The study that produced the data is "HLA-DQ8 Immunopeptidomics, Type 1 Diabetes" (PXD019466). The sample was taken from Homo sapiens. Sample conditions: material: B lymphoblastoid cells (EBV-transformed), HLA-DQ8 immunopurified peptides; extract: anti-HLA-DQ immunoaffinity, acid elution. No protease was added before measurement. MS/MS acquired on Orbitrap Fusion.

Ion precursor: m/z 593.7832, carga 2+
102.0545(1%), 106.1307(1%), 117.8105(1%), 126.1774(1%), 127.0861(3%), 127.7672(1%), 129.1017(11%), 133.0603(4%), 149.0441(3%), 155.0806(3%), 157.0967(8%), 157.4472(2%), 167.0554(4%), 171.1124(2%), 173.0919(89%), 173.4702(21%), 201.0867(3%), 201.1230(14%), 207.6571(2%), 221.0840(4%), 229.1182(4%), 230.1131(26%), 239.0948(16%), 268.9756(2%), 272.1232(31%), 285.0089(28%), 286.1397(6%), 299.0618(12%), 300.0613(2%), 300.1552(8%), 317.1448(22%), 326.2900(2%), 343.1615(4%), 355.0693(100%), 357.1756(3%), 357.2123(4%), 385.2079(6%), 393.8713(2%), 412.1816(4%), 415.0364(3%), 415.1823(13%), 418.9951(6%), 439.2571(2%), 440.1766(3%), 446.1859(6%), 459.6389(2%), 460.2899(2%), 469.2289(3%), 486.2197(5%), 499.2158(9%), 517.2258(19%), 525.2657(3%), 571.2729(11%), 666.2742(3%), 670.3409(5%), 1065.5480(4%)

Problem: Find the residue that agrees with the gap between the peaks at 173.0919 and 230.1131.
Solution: Here the gap is 57.0212, a match for glycine (G) with its residue mass of 57.0215.

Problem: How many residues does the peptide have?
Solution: It has 13 residues.

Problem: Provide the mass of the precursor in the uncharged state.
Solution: 1185.552 Da, the result of (m/z minus 1.00728) times 2.

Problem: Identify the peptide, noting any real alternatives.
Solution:
- GVDIADVAESGPG | 99%

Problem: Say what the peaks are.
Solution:
m/z 173.0919: y2
m/z 272.1232: b3
m/z 230.1131: y3
m/z 317.1448: y4
m/z 517.2258: y6
m/z 201.1230: DI-CO internal
m/z 415.1823: DIAD internal
m/z 571.2729: b6
m/z 129.1017: a2
m/z 499.2158: y6-H2O
m/z 157.0967: b2
m/z 300.1552: DIA internal
m/z 446.1859: y5
m/z 385.2079: b4
m/z 286.1397: ADV internal
m/z 670.3409: b7
m/z 357.2123: a4
m/z 229.1182: DI internal
m/z 155.0806: y2-H2O
m/z 201.0867: AE internal
m/z 357.1756: ADVA internal
m/z 171.1124: VA internal
m/z 102.0545: imm E

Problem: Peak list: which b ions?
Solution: b2, b3, b4, b6 and b7.